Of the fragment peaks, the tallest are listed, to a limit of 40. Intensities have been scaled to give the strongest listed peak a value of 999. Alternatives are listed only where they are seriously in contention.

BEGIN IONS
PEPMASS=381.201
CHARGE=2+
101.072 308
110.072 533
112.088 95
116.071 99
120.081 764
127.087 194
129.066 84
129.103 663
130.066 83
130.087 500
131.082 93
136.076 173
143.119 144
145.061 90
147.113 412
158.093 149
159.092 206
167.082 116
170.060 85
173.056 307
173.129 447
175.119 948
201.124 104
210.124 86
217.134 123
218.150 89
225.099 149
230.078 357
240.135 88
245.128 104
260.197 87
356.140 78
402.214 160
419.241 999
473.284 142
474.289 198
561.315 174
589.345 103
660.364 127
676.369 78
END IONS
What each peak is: 112.088 -> imm(R-NH3), 120.081 -> imm(F), 145.061 -> a2, 158.093 -> y1-NH3, 173.056 -> b2, 175.119 -> y1, 230.078 -> b3, 402.214 -> y3-NH3, 419.241 -> y3, 589.345 -> y5
Matches:
- DGGIPFR [0.95]
Modifications: none | Formula: C34H52N10O10 | Calculated monoisotopic mass: 760.3868 Da | Protein's organism: Neurospora crassa | Observed mass: 760.387 Da | Residues whose order the peaks leave open: D1-G2, P5-F6

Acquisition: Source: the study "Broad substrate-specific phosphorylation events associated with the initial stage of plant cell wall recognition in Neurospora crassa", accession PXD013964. Sample origin: Neurospora crassa. The study asks how Neurospora crassa changes protein phosphorylation in the first minutes after sensing plant cell wall-related sugars. Sucrose-grown wild-type mycelium was starved briefly, then shifted for 2 min to D-galacturonic acid plus L-rhamnose, D-glucose, D-xylose, cellobiose or glucomannodextrins, or kept for 1 h without carbon, with 4 biological replicates. Global proteome and IMAC-enriched phosphoproteome were measured label-free. Experimental condition: strain: FGSC 2489; genotype: wild type; medium: Vogel's salts, pre-grown on 2% sucrose; treatment: cellobiose; dose: 0.5%; time: 2 minute. Digestion was done with trypsin. The spectra were recorded on Q Exactive.